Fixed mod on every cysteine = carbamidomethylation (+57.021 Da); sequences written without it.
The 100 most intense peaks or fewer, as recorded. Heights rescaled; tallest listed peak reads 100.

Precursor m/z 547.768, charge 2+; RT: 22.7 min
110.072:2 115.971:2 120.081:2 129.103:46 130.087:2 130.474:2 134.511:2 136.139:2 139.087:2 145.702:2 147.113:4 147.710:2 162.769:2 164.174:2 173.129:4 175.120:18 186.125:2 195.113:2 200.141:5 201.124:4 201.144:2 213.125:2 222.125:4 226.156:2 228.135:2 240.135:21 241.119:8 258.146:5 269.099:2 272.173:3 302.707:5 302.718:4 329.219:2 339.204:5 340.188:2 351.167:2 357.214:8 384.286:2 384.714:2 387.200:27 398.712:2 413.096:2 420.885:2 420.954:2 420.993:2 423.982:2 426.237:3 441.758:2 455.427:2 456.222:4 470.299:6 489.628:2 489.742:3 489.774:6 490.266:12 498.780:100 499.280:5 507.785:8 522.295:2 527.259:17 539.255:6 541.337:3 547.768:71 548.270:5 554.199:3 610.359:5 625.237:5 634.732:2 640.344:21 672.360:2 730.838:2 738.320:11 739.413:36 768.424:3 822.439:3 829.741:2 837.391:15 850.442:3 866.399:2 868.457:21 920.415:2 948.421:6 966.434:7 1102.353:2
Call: KEVLAS[+79.9663]PDR
How sure: 99%
Monoisotopic mass: 1093.5169 Da; Matched intensity: 70%; Cleavages seen: 7 of 8; Taxon: Homo sapiens; Precursor neutral mass: 1093.521 Da; Order taken from the database: P7-D8
Peak assignments:
parent-H3PO4++ 498.780
parent++ 547.768
y7-H3PO4+ 739.413
y3+ 387.200
b2-H2O+ 240.135
y6-H3PO4+ 640.344
y8-H3PO4+ 868.457
y1+ 175.120
y5-H3PO4+ 527.259
y7+ 837.391
y6+ 738.320
b3+ 357.214
b2-NH3+ 241.119
y8+ 966.434
b4+ 470.299
y8-H2O+ 948.421
parent-NH3++ 539.255
b3-H2O+ 339.204
y5+ 625.237
b6-H3PO4+ 610.359
parent-H3PO4++ isotope 499.280
b2+ 258.146
parent++ isotope 548.270
y4-H3PO4+ 456.222
b8-H3PO4+ 822.439
y4+ 554.199
b5+ 541.337
b8+ 920.415
b3-NH3+ 340.188
a3+ 329.219

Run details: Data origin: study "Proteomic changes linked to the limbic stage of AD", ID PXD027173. Source organism: Homo sapiens. Sample details: material: brain tissue, perirhinal cortex; clinical group: Alzheimer's disease (Braak stage III-IV); extract: Fe(III)-IMAC phosphopeptide enrichment. Enzymatic digestion was performed using trypsin. Run on Q Exactive HF, fragmented with HCD.